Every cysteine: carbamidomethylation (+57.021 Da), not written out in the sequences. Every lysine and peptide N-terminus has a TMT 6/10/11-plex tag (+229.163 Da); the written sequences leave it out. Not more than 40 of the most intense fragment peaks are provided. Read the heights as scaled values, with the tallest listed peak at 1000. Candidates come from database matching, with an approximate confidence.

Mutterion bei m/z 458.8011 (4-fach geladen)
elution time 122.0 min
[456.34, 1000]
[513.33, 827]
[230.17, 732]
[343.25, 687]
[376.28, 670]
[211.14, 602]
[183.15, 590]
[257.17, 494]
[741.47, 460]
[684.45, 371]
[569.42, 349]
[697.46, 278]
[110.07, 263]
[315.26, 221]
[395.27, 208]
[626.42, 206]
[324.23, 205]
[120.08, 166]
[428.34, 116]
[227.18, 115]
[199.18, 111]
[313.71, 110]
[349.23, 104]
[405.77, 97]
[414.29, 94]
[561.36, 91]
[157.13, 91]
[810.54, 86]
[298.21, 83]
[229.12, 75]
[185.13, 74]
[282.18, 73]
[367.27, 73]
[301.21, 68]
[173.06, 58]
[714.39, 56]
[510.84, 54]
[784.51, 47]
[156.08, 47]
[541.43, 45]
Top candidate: LLLDGAPLIAIHK
Confidence: 0.99
PTMs: only the fixed ones
Molecular formula: C81[13C]8H152N18[15N]2O20
Calculated mass: 1831.1701 Da
Backbone bonds with an ion: 11 of 12
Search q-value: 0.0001
Protein match: Haloacid dehalogenase-like hydrolase domain-containing protein 2 (HDHD2, Q9H0R4)
Position in protein: 133-145
Measured neutral mass: 1831.175 Da
Order taken from the database: P7-L8
Labelled peaks: y1+ = 376.28; y2+ = 513.33; y2++ = 257.17; y3+ = 626.42; y3++ = 313.71; y4+ = 697.46; y4++ = 349.23; y5+ = 810.54; y5++ = 405.77; y7++ = 510.84; b1+ = 343.25; b2+ = 456.34; b3+ = 569.42; b4+ = 684.45; b5+ = 741.47; a1+ = 315.26; a2+ = 428.34; a3+ = 541.43; int(IA-CO) = 157.13; int(DG) = 173.06; int(PL-CO) = 183.15; int(IA) = 185.13; int(LL-CO) = 199.18; int(PL) = 211.14; int(LL) = 227.18; int(LD) = 229.12; int(APL) = 282.18; int(LIA) = 298.21; int(PLI) = 324.23; int(APLI) = 395.27; imm. H = 110.07; tag ion = 230.17

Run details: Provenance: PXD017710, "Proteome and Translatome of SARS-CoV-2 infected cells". The biological material was derived from Homo sapiens. Sample conditions: run type: fraction series; material: cells; fraction: 8. The digesting enzyme was trypsin. Instrument: Q Exactive HF (fragmentation by HCD).